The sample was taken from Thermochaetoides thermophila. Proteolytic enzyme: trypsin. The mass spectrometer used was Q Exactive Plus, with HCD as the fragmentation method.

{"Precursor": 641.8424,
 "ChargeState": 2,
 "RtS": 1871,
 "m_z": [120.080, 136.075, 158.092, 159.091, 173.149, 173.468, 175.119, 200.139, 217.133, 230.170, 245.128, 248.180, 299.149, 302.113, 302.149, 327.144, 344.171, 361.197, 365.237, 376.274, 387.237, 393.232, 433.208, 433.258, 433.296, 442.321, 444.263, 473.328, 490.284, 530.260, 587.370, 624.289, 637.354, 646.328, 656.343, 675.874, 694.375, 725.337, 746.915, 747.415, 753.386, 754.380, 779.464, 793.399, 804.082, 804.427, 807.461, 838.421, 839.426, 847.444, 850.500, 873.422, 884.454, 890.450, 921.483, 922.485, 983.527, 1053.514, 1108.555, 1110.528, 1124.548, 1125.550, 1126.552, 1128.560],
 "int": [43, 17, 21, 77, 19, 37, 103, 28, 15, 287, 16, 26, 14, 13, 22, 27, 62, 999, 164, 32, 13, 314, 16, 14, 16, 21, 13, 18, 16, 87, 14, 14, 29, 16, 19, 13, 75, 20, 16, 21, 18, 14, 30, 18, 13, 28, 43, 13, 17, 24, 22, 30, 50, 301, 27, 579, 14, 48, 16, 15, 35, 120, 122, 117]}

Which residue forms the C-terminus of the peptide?
Arginine (R).

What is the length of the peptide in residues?
8 amino acid residues.

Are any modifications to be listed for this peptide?
Yes. To be listed: a TMT 6/10/11-plex tag on the N-terminus.

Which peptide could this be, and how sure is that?
1. [TMT6plex]-YPFGLDWR, probability 99%

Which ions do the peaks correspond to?
- 120.080: imm F
- 136.075: imm Y
- 158.092: y1-NH3
- 159.091: imm W
- 175.119: y1
- 217.133: PF-CO internal
- 230.170: cleaved tag
- 245.128: PF internal
- 302.113: DW internal
- 302.149: PFG internal
- 344.171: y2-NH3
- 361.197: y2
- 365.237: a1
- 393.232: b1
- 433.208: FGLD internal
- 490.284: b2
- 530.260: PFGLD internal
- 637.354: b3
- 646.328: y5
- 694.375: b4
- 779.464: a5
- 793.399: y6
- 807.461: b5
- 873.422: y7-NH3
- 890.450: y7
- 922.485: b6
- 1108.555: b7

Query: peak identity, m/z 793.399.
m/z 793.399 is assigned as y6, that is, the last 6 residues (FGLDWR), charge 1+.